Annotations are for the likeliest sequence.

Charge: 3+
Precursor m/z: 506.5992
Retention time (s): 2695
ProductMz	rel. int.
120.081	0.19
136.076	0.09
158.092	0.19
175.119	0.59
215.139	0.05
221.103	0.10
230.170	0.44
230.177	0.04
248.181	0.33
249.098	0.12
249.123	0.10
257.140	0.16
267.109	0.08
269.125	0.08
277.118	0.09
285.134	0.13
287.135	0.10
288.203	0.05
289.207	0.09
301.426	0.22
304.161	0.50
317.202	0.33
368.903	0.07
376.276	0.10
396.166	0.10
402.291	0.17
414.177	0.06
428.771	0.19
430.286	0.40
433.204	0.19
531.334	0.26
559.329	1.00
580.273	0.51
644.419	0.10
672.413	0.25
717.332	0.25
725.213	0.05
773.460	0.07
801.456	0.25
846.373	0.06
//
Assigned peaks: 175.119: y1 +R, 304.161: y2 +E, 433.204: y3 +E, 580.273: y4 +F, 717.332: y5 +H, 846.373: y6 +E, 317.202: b1 +[+229.1629]-S, 430.286: b2 +I, 559.329: b3 +E, 672.413: b4 +L, 801.456: b5 +E, 158.092: y1-NH3, 287.135: y2-NH3, 289.207: a1, 402.291: a2, 531.334: a3, 644.419: a4, 773.460: a5, 249.098: int(EH-H2O), 249.123: int(FE-CO), 257.140: int(HF-CO), 267.109: int(EH), 277.118: int(FE), 285.134: int(HF), 396.166: int(EHF-H2O), 414.177: int(EHF), 120.081: immonium F, 230.170: intact tag
Candidate: [+229.1629]-SIELEHFEER
Probability correct: 0.99
Chemical formula: C64[13C]4H105N16[15N]O22
Mass error: +2.2 ppm
Explained intensity: 83%
Bond coverage: 9 of 9
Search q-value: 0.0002
Species: Mus musculus
Precursor neutral mass: 1516.776 Da
Order not shown by the fragments: none

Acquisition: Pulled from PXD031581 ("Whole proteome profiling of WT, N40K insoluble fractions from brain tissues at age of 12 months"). The sample was taken from Mus musculus. Experimental condition: run type: fraction series; material: hippocampus; time: 12 months of age; extract: RIPA-insoluble fraction (8 M urea, 2% SDS); tmt mix: wild type and N40K transgenic; fraction: 28. Protease for the digest: trypsin. Instrument and fragmentation method: Q Exactive HF, HCD.